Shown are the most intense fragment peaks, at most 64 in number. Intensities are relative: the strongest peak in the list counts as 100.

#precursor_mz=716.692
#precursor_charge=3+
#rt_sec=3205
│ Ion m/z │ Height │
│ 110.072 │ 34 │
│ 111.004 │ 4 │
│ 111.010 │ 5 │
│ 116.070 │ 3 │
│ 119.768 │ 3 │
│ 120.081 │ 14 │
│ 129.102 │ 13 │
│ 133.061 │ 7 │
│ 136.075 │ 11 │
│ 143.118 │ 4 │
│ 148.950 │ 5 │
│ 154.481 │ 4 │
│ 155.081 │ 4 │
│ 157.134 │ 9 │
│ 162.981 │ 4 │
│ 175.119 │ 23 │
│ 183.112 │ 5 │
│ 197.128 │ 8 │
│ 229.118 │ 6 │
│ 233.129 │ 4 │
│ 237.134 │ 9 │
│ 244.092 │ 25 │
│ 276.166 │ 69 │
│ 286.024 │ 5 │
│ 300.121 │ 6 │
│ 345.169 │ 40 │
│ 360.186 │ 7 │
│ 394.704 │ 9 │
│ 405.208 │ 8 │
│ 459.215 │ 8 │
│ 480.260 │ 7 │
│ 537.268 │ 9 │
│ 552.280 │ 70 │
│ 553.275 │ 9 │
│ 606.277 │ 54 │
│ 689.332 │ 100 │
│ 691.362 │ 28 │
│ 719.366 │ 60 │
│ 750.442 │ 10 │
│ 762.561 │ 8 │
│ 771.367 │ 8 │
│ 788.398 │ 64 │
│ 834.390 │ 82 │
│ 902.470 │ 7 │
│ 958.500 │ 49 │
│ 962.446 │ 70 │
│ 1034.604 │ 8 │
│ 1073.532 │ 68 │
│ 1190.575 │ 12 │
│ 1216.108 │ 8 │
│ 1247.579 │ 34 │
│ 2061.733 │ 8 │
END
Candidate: RMNGFIDQIDGIVHFETR [confident, 99%]
PTMs: none
Formula: C94H146N28O28S
Theoretical neutral mass: 2147.0582 Da
Intensity explained: 83%
Protein: COP9 signalosome complex subunit 4 (COPS4, Q9BT78)
Position in protein: 347-364
Taxon: Homo sapiens
Measured neutral mass: 2147.054 Da
Order taken from the database: R1-G4
Assignments: y1 +R at 175.119 | y2 +T at 276.166 | y3 +E at 405.208 | y4 +F at 552.280 | y5 +H at 689.332 | y5(2+) at 345.169 | y6 +V at 788.398 | y6(2+) at 394.704 | y8 +GI at 958.500 | y9 +D at 1073.532 | y9(2+) at 537.268 | b4 at 459.215 | b5 +F at 606.277 | b6 +I at 719.366 | b6(2+) at 360.186 | b7 +D at 834.390 | b8 +Q at 962.446 | b10 +ID at 1190.575 | b11 +G at 1247.579 | y6-NH3 at 771.367 | internal ID at 229.118 | internal VH at 237.134 | internal DQ at 244.092 | immonium H at 110.072 | immonium F at 120.081

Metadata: In terms of species, the sample is from Homo sapiens. Fragmentation = HCD.